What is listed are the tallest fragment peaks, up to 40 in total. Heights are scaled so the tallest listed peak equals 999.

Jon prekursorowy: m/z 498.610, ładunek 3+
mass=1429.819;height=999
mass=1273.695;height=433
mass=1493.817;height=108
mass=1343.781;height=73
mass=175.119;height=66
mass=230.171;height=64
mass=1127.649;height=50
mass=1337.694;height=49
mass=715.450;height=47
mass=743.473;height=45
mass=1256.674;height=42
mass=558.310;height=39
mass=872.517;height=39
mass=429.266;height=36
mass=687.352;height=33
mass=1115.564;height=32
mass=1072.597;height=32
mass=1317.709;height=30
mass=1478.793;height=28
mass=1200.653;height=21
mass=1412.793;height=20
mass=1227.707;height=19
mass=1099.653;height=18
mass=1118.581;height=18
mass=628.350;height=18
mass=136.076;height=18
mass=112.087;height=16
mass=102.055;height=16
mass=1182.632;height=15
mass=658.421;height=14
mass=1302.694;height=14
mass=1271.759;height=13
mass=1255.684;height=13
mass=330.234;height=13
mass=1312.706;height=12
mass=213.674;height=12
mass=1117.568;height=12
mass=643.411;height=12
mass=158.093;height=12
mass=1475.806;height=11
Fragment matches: 175.119 [y1], 429.266 [b2], 558.310 [b3], 687.352 [b4], 158.093 [y1-NH3], 643.411 [y3-NH3], 743.473 [y4-CH4SO], 872.517 [y5-CH4SO], 1072.597 [y7-CH4SO], 1118.581 [y7-H2O], 1127.649 [b6-CH4SO], 1302.694 [b7-NH3], 330.234 [a1], 1493.817 [precursor], 102.055 [immonium E], 112.087 [immonium R-NH3], 230.171 [whole tag]
Proposed peptide: [TMT6plex]-QAEEM[Oxidation]K[TMT6plex]QR 0.90
Elemental formula: C56[13C]8H110N16[15N]2O20S | Bonds covered: 4 of 7 | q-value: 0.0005 | From protein: EF-hand domain-containing protein D2 (EFHD2, Q96C19) | Location: 221-228 | Measured neutral mass: 1492.808 Da

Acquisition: Species: Homo sapiens. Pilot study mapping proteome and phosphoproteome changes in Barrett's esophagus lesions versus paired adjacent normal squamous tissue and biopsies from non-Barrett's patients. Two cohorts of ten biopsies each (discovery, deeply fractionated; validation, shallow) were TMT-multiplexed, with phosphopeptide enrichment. Experimental condition: material: esophageal biopsy; multiplexed: Barrett's esophagus, paired adjacent normal and non-Barrett's control biopsies. The proteins were cleaved with trypsin. Spectrometer: Q Exactive HF-X. The peak lists were processed by MaxQuant, which moves fragments of known charge to their 1+ m/z.